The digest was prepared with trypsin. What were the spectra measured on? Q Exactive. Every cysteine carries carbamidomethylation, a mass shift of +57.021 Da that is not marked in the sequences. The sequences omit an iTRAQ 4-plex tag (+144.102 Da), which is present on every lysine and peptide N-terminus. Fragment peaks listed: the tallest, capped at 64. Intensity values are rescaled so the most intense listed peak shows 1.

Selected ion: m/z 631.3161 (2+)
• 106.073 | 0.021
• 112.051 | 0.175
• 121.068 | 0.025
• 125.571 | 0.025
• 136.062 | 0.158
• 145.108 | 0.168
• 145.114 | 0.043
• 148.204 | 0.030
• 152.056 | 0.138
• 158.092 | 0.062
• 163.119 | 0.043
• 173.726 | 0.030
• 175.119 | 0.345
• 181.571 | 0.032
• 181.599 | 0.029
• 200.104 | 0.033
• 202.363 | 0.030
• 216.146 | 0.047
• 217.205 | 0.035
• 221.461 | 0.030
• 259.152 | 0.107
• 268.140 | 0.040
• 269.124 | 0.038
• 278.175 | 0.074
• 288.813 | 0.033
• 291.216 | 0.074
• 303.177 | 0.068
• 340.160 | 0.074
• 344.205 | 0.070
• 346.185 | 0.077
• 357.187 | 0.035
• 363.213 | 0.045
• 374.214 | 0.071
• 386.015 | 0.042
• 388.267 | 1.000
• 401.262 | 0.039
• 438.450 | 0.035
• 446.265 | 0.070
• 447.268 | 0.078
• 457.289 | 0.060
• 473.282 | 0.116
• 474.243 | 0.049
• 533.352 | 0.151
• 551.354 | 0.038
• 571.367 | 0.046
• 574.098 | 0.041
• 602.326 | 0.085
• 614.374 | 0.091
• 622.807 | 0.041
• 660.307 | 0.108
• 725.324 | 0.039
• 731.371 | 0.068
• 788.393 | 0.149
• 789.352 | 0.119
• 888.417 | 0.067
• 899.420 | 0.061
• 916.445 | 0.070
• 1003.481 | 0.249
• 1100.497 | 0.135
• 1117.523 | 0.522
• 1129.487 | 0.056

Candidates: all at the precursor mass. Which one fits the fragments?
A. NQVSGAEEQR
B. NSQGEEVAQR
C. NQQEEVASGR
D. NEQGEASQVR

The answer is B, NSQGEEVAQR.

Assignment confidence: 0.99
Interpreted peaks: 175.119 = y1, 1003.481 = y9, 145.108 = intact tag, 788.393 = y7, 789.352 = b6, 473.282 = y4, 660.307 = b5, 259.152 = b1, 602.326 = y5, 346.185 = b2, 374.214 = y3, 916.445 = y8, 303.177 = y2, 731.371 = y6, 888.417 = b7, 158.092 = y1-NH3, 899.420 = y8-NH3, 474.243 = b3, 622.807 = parent-NH3++, 357.187 = y3-NH3